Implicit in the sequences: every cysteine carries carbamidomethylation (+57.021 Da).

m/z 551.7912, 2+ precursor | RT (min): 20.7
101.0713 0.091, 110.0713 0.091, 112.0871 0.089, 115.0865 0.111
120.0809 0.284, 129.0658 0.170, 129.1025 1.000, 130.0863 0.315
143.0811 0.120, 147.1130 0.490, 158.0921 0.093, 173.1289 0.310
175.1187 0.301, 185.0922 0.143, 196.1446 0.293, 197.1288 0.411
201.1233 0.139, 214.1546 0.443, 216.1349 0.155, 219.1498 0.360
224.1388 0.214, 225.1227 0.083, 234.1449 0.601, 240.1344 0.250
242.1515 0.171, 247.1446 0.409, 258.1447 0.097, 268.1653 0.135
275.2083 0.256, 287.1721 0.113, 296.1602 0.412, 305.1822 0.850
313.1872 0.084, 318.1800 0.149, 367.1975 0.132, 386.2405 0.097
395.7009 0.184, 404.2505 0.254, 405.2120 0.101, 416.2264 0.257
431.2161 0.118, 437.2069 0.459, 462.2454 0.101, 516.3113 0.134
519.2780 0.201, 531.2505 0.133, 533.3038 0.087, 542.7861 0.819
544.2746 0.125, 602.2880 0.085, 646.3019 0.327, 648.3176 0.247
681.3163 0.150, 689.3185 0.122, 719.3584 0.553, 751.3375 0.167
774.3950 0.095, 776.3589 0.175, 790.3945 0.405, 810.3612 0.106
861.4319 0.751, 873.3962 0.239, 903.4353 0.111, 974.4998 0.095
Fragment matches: 101.0713: a1, 115.0865: internal AA-CO, 129.1025: y1-H2O, 130.0863: y1-NH3, 143.0811: internal AA, 147.1130: y1, 214.1546: a2, 224.1388: b2-H2O, 225.1227: b2-NH3, 240.1344: internal EK-H2O, 242.1515: b2, 258.1447: internal EK, 275.2083: y2, 296.1602: b3-NH3, 313.1872: b3, 367.1975: b4-NH3, 386.2405: y3-H2O, 395.7009: y7++, 404.2505: y3, 431.2161: y8++, 519.2780: y4, 542.7861: parent-H2O++, 648.3176: y5, 681.3163: b7-H2O, 719.3584: y6, 790.3945: y7, 810.3612: b8-H2O, 861.4319: y8
Peptide matches: {"QLAAAEDEKK": "99%"}
PTMs: none | Calculated mass: 1101.5666 Da | Precursor error: +1.1 ppm | Precursor neutral mass: 1101.568 Da

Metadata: Taxonomy: Homo sapiens. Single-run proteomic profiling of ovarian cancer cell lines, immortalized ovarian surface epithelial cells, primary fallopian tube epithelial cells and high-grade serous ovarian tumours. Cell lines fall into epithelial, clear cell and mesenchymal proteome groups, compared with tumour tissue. Protease used: trypsin. The experiment used HCD for fragmentation.